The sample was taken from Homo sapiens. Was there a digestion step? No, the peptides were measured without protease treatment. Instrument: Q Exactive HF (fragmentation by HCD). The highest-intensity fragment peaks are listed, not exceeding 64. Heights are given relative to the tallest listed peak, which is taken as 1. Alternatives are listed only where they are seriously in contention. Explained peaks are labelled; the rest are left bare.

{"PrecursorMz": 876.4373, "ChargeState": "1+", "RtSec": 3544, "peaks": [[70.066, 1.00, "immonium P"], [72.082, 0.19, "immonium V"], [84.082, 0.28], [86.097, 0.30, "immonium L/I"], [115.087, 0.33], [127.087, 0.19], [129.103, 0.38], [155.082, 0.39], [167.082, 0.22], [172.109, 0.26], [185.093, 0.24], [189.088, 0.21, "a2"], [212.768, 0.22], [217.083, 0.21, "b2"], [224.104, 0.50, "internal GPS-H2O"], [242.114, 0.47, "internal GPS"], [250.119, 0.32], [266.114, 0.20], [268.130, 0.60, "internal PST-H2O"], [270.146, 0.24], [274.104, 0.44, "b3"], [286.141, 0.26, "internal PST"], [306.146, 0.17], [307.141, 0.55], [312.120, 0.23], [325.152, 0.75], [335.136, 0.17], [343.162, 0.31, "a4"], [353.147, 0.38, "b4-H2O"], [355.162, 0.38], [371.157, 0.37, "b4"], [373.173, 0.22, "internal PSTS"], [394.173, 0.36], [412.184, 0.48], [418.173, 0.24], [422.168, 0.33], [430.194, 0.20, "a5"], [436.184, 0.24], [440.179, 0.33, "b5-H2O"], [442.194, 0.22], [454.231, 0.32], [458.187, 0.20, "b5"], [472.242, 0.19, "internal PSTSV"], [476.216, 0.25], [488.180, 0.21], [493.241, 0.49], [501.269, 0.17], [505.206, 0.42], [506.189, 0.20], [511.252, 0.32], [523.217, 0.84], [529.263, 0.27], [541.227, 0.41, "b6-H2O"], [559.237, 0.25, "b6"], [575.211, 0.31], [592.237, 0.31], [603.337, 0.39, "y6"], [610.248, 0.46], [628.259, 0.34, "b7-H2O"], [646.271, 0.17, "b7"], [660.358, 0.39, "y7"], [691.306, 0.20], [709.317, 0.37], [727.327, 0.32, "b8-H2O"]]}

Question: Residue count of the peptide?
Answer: The peptide has 9 residues.

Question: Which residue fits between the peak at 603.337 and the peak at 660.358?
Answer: The residue mass of glycine (G) is 57.021, which matches the gap of 57.021.

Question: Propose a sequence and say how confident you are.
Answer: SEGPSTSVL [confident]

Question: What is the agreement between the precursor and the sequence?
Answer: The error is +7.3 ppm, given a calculated m/z of 876.4309.

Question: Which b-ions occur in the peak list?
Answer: b2, b3, b4, b5, b6 and b7.

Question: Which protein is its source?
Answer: Melanoma-associated antigen E1 (MAGEE1, Q9HCI5), residues 61 to 69.

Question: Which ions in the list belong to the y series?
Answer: y6 and y7.